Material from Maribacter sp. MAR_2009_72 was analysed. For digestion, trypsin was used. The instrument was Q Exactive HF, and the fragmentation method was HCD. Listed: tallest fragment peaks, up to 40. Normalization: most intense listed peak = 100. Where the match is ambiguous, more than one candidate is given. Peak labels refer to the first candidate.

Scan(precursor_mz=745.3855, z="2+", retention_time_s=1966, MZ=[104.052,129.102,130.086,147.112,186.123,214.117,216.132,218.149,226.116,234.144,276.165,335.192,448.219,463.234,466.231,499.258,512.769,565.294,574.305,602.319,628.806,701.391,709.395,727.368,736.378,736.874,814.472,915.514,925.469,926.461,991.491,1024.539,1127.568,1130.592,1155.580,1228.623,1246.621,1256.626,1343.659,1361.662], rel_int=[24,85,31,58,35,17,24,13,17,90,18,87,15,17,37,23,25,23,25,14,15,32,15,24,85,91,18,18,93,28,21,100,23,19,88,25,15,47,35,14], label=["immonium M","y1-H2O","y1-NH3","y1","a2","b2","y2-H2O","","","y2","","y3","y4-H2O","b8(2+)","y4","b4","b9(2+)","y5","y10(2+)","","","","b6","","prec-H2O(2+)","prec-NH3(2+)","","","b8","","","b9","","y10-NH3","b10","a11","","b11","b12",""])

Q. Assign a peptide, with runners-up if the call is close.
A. NVERPISEVMTSK [99%]

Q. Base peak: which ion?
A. The identity of the m/z 1024.539 peak is b9: the first 9 residues (NVERPISEV), charge 1+.

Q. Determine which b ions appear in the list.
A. b2, b4, b6, b8, b9, b10, b11 and b12.